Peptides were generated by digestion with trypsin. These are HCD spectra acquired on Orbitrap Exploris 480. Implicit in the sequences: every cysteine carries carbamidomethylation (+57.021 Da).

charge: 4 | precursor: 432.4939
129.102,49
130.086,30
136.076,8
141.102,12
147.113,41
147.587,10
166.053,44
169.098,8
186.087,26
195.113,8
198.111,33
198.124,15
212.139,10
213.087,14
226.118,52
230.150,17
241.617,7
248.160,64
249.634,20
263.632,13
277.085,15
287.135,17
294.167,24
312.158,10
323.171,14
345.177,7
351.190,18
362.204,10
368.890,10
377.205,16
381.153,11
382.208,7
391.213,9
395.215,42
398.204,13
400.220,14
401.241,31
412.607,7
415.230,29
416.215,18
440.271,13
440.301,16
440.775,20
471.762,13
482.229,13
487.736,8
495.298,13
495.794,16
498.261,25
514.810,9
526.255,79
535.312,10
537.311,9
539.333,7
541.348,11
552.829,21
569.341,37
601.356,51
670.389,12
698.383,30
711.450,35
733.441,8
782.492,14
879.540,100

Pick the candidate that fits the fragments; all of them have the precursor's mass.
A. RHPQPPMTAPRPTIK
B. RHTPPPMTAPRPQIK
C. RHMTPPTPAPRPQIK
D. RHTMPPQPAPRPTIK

Pick D, RHTMPPQPAPRPTIK.

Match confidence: strong
Ions assigned:
ion	m/z
y1	147.113
y6	711.450
y7	782.492
y8	879.540
y8++	440.271
y10++	552.829
y10+++	368.890
y11++	601.356
y11+++	401.241
b2	294.167
b2++	147.587
b3	395.215
b3++	198.111
b4	526.255
b4++	263.632
b5++	312.158
y1-H2O	129.102
y1-NH3	130.086
y9-H2O++	495.298
y9-NH3++	495.794
b3-H2O	377.205
a4	498.261
internal-PA-CO	141.102
internal-PA	169.098
internal-PP	195.113
internal-PQ-CO	198.124
internal-PQ	226.118
internal-PPQ	323.171